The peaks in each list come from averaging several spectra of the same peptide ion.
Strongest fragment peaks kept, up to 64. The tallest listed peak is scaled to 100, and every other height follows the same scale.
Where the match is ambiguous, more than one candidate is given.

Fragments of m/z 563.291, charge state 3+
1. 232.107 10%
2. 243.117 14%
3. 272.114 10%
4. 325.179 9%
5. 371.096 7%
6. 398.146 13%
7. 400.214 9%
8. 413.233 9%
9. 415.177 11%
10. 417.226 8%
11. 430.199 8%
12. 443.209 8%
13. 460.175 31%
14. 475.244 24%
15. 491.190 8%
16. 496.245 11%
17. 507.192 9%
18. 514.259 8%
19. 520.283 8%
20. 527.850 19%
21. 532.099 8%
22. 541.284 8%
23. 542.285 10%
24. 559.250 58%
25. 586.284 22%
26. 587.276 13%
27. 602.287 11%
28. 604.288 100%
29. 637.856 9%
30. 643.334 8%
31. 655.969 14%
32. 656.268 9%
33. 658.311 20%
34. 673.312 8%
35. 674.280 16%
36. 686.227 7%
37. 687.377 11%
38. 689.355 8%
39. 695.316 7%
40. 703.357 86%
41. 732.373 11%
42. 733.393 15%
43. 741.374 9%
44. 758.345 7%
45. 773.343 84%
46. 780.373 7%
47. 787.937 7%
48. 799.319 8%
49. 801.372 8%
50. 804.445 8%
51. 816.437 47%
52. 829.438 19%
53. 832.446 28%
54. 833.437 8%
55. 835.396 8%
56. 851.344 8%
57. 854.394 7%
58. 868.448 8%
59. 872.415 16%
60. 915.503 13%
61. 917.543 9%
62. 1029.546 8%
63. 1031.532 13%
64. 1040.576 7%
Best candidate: MGAAEVVDVLVEDAAAK [0.99]
Elemental formula: C72H122N18O26S | Calculated mass: 1686.8498 Da
Peak assignments:
ion	m/z
y6	604.288
y7	703.357
b8	773.343
b6	559.250
y8	816.437
b5	460.175
y5	475.244
y6-H2O	586.284
b7	658.311
b9	872.415
y9	915.503
internal VEDA	415.177
a3	232.107
internal VVDV	413.233
y8-NH3++	400.214
internal EVVD	443.209
b9-H2O	854.394

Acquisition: Material from Zea mays was analysed. Which fragmentation method? CID.